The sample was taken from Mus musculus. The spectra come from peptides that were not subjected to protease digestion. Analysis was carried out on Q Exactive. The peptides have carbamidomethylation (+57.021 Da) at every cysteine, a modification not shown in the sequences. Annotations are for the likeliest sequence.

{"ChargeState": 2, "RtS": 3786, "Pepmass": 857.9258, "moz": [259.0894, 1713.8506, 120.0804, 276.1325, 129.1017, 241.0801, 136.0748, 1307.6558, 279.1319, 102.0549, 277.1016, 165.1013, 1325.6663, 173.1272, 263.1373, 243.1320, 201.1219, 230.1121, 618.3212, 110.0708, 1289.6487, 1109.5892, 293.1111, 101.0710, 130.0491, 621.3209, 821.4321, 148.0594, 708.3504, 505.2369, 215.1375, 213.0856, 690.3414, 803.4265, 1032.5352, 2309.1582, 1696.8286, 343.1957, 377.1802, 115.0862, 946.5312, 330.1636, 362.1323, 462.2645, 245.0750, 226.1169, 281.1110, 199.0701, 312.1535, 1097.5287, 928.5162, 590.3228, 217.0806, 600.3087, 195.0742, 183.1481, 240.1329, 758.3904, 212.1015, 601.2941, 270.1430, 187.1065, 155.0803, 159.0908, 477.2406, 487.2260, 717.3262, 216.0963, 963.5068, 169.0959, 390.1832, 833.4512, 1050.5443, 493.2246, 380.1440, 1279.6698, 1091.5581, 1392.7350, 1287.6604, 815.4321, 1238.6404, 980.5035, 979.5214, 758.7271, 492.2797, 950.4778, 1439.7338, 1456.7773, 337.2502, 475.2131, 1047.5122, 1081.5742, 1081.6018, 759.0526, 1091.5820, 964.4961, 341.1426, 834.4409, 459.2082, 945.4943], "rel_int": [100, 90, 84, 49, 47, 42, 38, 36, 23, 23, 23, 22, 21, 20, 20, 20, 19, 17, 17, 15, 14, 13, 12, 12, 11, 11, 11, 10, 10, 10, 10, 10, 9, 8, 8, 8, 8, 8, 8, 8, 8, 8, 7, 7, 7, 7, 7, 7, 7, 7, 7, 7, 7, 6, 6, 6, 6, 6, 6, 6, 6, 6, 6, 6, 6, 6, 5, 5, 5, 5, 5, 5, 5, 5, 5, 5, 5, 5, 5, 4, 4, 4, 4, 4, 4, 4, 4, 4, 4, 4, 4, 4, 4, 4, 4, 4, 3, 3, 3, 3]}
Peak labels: 148.0594 [y(1)] | 277.1016 [y(2)] | 390.1832 [y(3)] | 1097.5287 [y(9)] | 276.1325 [b(2)] | 377.1802 [b(3)] | 505.2369 [b(4)] | 618.3212 [b(5)] | 833.4512 [b(7)] | 946.5312 [b(8)] | 1109.5892 [b(9)] | 1238.6404 [b(10)] | 1325.6663 [b(11)] | 130.0491 [y(1)-18] | 259.0894 [y(2)-18] | 459.2082 [y(4)-18] | 487.2260 [b(4)-18] | 600.3087 [b(5)-18] | 601.2941 [b(5)-17] | 815.4321 [b(7)-18] | 928.5162 [b(8)-18] | 1091.5820 [b(9)-18] | 1307.6558 [b(11)-18] | 477.2406 [a(4)] | 590.3228 [a(5)] | 1081.6018 [a(9)] | 312.1535 [int(ESI-18)] | 330.1636 [int(ESI)] | 343.1957 [int(TQI)] | 362.1323 [int(YES-18)] | 380.1440 [int(YES)] | 492.2797 [int(KSLY)] | 493.2246 [int(SLYE)] | 101.0710 [imm(Q)] | 102.0549 [imm(E)] | 120.0804 [imm(F)] | 136.0748 [imm(Y)]
Leading candidate: FQTQIKSLYESIEE
Match probability: 0.90
Close rivals: -
Mods: none; Molecular formula: C77H119N17O27; Calculated mass: 1713.8461 Da; Precursor error: -5.3 ppm; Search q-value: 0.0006; Source protein: Long-chain-fatty-acid--CoA ligase 5 (Acsl5, Q8JZR0); Order taken from the database: F1-Q2, K6-S7